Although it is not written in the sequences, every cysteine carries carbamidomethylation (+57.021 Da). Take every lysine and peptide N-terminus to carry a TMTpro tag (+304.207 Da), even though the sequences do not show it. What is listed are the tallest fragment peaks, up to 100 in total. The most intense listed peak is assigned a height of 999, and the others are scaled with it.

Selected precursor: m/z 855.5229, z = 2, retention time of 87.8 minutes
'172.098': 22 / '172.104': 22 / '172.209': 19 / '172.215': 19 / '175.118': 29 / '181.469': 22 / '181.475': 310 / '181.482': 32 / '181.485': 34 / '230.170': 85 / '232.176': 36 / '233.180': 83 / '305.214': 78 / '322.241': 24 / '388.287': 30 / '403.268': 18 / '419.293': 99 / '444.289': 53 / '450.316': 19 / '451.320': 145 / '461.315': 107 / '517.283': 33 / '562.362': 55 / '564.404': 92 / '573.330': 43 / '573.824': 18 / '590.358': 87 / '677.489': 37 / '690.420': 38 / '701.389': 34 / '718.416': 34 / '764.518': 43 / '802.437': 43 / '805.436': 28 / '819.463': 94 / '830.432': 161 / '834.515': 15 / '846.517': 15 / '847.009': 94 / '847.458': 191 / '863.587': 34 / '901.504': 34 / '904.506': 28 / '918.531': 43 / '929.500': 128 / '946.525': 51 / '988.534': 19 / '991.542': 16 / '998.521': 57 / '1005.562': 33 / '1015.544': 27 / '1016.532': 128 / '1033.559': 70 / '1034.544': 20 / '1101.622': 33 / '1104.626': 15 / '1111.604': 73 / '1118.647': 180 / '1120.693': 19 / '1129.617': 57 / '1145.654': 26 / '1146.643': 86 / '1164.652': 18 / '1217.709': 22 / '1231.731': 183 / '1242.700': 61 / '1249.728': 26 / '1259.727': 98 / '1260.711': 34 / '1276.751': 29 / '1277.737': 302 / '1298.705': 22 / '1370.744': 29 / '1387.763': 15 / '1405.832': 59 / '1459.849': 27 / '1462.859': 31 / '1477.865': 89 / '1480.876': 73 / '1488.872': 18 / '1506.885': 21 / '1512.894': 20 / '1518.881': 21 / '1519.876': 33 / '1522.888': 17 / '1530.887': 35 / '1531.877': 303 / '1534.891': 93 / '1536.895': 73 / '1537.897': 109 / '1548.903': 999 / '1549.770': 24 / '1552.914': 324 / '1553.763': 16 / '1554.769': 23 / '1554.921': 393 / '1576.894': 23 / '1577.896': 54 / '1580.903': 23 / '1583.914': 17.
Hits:
1) REQEVSILK	high, 99%
PTMs: only the fixed ones | Cleavages seen: 8 of 8 | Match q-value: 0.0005 | Measured neutral mass: 1709.031 Da | Order not fixed by the main ion series: none
Annotated peaks:
- y1, 451.320
- y2, 564.404
- y3, 677.489
- y4, 764.518
- y5, 863.587
- y7, 1120.693
- y8, 1249.728
- b1, 461.315
- b2, 590.358
- b3, 718.416
- b4, 847.458
- b5, 946.525
- b6, 1033.559
- b6^2, 517.283
- b7, 1146.643
- b7^2, 573.824
- b8, 1259.727
- y8-H2O, 1231.731
- b2-NH3, 573.330
- b3-NH3, 701.389
- b4-NH3, 830.432
- b5-NH3, 929.500
- b6-H2O, 1015.544
- b6-NH3, 1016.532
- b7-NH3, 1129.617
- b8-NH3, 1242.700
- a2, 562.362
- a3, 690.420
- a4, 819.463
- a5, 918.531
- a6, 1005.562
- a7, 1118.647
- p-H2O^2, 846.517
- p-NH3^2, 847.009
- whole tag, 305.214

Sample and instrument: Species listed for the study: Homo sapiens and Mus musculus. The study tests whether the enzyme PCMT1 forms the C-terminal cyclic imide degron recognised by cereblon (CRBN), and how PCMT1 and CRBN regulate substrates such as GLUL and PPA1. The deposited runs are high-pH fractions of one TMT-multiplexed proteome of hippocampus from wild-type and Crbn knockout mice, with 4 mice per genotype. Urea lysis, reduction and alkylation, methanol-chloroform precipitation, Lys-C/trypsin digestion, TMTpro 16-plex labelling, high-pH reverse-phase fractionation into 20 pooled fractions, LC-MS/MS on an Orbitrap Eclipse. Experimental condition: run type: fraction series; material: hippocampus; tmt channels: wild type and Crbn knockout mice (4 each); fraction: 7. Digestion enzyme: trypsin. Acquisition details: instrument Orbitrap Eclipse, fragmentation HCD.